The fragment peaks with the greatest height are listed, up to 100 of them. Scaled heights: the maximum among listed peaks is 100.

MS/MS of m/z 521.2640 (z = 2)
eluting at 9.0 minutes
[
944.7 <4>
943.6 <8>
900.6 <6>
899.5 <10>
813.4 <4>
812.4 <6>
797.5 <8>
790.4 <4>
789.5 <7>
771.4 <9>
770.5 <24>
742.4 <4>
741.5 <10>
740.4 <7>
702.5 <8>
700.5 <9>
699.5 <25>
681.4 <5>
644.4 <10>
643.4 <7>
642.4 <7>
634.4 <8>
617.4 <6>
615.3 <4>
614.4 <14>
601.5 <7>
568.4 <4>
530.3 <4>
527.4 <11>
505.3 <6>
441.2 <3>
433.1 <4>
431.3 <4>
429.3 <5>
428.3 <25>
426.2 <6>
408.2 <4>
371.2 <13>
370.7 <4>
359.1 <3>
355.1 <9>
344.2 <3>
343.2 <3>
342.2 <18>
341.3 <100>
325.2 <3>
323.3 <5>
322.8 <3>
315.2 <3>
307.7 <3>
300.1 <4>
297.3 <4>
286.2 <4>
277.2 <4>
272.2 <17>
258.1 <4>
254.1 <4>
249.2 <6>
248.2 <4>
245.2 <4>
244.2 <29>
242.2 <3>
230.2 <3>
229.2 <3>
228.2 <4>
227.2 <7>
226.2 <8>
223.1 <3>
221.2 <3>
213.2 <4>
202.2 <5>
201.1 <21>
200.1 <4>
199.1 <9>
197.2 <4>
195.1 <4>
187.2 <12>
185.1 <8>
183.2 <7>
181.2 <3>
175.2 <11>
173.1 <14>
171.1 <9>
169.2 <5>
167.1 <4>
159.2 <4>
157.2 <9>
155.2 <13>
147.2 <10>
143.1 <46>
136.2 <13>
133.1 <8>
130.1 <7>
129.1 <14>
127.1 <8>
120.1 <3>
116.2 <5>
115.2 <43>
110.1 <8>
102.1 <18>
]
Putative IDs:
#1 AAEAGDVSPPK, 99%
Molecular formula: C44H72N12O17 | Mass error: -0.4 ppm | Share of listed intensity explained: 47% | From protein: Uncharacterized protein LOC727239 (LOC727239, A0A7M7ML58) | Residues: 18-28 | Organism: Apis mellifera | Observed mass: 1040.513 Da | Order not fixed by the main ion series: none
Fragment matches: 115.2 [a2], 129.1 [y1-H2O], 143.1 [b2], 147.2 [y1], 226.2 [y2-H2O], 244.2 [y2 or a3], 254.1 [b3-H2O], 272.2 [b3], 323.3 [y3-H2O], 325.2 [b4-H2O], 341.3 [y3], 428.3 [y4], 429.3 [y4 isotope], 527.4 [y5], 614.4 [b7], 615.3 [b7 isotope], 642.4 [y6], 681.4 [y7-H2O], 699.5 [y7], 700.5 [y7 isotope], 770.5 [y8], 771.4 [y8 isotope], 899.5 [y9], 900.6 [y9 isotope]

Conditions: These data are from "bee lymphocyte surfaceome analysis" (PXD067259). The sample is from Apis mellifera. Experimental condition: material: hemocytes; extract: cell-surface tryptic shaving peptides. Protease used: trypsin. Instrument used: Orbitrap Exploris 240. Fragmentation used: HCD. Expect fragment mass errors of up to 0.5 m/z.